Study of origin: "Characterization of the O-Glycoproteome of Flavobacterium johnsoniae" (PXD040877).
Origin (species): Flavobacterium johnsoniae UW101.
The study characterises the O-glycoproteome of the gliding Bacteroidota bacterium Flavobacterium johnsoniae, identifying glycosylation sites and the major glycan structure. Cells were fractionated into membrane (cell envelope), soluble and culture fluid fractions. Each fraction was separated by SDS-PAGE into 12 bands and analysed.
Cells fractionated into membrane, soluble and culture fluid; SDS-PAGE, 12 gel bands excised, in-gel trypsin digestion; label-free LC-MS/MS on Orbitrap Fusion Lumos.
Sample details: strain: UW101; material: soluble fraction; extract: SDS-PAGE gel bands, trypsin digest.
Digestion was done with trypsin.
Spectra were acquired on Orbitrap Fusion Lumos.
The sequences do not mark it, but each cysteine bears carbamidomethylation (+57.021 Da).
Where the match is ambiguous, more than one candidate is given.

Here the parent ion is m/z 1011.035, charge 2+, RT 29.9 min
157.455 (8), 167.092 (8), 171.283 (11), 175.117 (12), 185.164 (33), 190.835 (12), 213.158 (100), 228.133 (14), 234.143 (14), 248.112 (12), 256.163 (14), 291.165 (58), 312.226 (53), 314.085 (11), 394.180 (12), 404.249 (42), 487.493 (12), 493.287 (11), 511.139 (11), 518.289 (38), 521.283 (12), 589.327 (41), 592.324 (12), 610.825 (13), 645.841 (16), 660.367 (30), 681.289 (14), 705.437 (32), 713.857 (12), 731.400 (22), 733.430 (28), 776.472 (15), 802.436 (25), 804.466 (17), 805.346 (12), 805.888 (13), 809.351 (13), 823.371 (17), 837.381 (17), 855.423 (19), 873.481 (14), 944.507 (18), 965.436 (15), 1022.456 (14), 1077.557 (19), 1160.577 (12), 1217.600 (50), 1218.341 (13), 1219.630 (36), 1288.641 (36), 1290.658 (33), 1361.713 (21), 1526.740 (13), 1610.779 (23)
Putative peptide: VIVVGAGHAGSEAAAAAANLGSK - 99%
PTMs: none | Bond coverage: 16 of 22 | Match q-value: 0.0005 | Protein: tRNA uridine 5-carboxymethylaminomethyl modification enzyme MnmG (mnmG, A5FL86) | Species: Flavobacterium johnsoniae | Specificity: one end was not made by the enzyme | Residues whose order the peaks leave open: V1-I2, G5-H8, S11-E12, S22-K23
Peak annotations:
- b2, 213.16
- y3, 291.17
- b3, 312.23
- y14, 1217.60
- y4, 404.25
- y6, 589.33
- y5, 518.29
- y15, 1288.64
- b14, 1219.63
- a2, 185.16
- b15, 1290.66
- a8, 705.44
- y7, 660.37
- b8, 733.43
- y9, 802.44
- y19, 1610.78
- y8, 731.40
- b16, 1361.71
- b12, 1077.56
- y20 2+, 855.42
- y11, 944.51
- b9, 804.47
- b15 2+, 645.84
- a9, 776.47
- y10, 873.48
- int(VVG), 256.16
- int(NL), 228.13
- y2, 234.14
- y19 2+, 805.89
- y13, 1160.58